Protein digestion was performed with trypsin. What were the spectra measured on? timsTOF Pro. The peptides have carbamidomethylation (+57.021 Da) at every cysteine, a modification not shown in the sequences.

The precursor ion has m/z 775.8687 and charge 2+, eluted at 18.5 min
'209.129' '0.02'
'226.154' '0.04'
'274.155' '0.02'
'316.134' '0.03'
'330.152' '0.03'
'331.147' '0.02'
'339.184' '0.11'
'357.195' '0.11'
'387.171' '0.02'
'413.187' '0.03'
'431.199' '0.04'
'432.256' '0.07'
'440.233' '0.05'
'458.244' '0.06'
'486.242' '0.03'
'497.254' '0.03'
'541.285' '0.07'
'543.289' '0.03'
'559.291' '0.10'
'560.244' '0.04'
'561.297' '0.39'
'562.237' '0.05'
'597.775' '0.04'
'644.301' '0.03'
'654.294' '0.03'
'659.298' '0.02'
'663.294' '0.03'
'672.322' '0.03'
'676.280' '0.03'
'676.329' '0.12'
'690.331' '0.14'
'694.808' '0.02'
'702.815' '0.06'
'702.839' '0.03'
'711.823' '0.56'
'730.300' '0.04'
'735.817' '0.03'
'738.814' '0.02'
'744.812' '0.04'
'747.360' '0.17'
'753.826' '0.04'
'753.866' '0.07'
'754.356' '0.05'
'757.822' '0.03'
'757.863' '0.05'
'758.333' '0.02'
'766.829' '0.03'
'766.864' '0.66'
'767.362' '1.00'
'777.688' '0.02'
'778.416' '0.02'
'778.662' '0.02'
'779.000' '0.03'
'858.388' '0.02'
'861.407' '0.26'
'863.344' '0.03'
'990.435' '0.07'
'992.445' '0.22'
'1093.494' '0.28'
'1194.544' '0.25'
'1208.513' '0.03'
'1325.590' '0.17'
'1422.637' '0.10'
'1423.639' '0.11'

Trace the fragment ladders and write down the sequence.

Charge 2+ and m/z 775.8687 put the neutral mass of the precursor at 1549.723 Da.

Take water plus a proton (19.018) as the start and read the y series from the C-terminus:
y? 432.256: +413.238 = a gap, left open
y? 561.297: +129.041 = E
y? 676.329: +115.032 = D
y? 747.360: +71.031 = A
y? 861.407: +114.047 = N
y? 992.445: +131.038 = M
y? 1093.494: +101.049 = T
y? 1194.544: +101.050 = T
y? 1325.590: +131.046 = M
y? 1422.637: +97.047 = P
From: last y ion; to: whole peptide (MH+); difference: 128.09 = K

From a start of one proton (1.007), the b ions read from the N-terminal end:
b2 226.154: +225.147 = a mass that would fit K + P
b3 357.195: +131.041 = M
b4 458.244: +101.049 = T
b5 559.291: +101.047 = T
b6 690.331: +131.040 = M
b? 990.435: +300.104 = a mass that would fit H + Y, or N + W

What the steps support is KPMTTMNADE{413.238}; they leave the rest open.

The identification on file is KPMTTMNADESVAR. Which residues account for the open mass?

SVAR weighs 413.239, for the gap of 413.238.
The whole peptide comes to 1549.723 Da, against 1549.723 measured.

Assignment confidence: secure
Peak identities: 209.13: b2-NH3 | 226.15: b2 | 339.18: b3-H2O | 357.20: b3 | 431.20: internal-PMTT | 432.26: y4 | 440.23: b4-H2O | 458.24: b4 | 541.29: b5-H2O | 543.29: y5-H2O | 559.29: b5 | 560.24: b10++ | 561.30: y5 | 562.24: internal-PMTTM | 597.78: y11++ | 654.29: y12-H2O++ | 659.30: y6-NH3 | 663.29: y12++ | 672.32: b6-H2O | 676.28: internal-PMTTMN | 676.33: y6 | 690.33: b6 | 702.82: y13-H2O++ | 711.82: y13++ | 747.36: y7 | 766.86: parent-H2O++ | 767.36: parent-NH3++ | 858.39: b8-NH3 | 861.41: y8 | 990.44: b9 | 992.45: y9 | 1093.49: y10 | 1194.54: y11 | 1325.59: y12 | 1422.64: y13 | 1423.64: y13 iso1